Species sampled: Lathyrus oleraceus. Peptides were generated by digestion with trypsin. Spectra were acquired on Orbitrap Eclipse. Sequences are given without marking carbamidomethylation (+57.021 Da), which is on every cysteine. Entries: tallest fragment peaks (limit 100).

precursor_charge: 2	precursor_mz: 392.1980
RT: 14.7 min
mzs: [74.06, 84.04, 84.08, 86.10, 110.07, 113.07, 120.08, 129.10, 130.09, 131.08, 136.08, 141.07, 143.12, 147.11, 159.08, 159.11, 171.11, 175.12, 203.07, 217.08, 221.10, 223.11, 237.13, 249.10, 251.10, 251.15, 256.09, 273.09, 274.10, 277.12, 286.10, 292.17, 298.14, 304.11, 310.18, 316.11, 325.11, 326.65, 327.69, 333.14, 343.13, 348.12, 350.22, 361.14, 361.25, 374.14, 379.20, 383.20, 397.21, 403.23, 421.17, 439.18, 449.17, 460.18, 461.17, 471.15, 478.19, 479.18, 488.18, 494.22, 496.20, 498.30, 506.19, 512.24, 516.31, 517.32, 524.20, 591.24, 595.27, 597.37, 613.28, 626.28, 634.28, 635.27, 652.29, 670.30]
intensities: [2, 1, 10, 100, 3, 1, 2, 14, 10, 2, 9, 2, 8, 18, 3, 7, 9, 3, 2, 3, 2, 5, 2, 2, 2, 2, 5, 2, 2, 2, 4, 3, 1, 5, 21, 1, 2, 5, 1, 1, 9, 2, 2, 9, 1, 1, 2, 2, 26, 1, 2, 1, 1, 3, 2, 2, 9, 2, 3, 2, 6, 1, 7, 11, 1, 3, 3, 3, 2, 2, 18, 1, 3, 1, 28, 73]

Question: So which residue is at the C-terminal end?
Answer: It is lysine (K).

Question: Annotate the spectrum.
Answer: 147.11 = y1 | 310.18 = y2 | 397.21 = y3 | 512.24 = y4 | 613.28 = y5 | 670.30 = y6 | 171.11 = b2 | 129.10 = y1-H2O | 130.09 = y1-NH3 | 292.17 = y2-H2O | 379.20 = y3-H2O | 494.22 = y4-H2O | 595.27 = y5-H2O | 298.14 = y5-H2O++ | 652.29 = y6-H2O | 326.65 = y6-H2O++ | 143.12 = a2 | 383.20 = prec-H2O++ | 131.08 = GT-CO internal | 141.07 = GT-H2O internal | 159.08 = GT internal | 203.07 = DS internal | 217.08 = TD internal | 223.11 = SY-CO internal | 251.10 = SY internal | 256.09 = GTD-H2O internal | 274.10 = GTD internal | 286.10 = TDS-H2O internal | 304.11 = TDS internal | 361.14 = GTDS internal | 74.06 = imm(T) | 84.08 = imm(K-NH3) | 86.10 = imm(L/I) | 136.08 = imm(Y)

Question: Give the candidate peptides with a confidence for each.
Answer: LGTDSYK (very strong)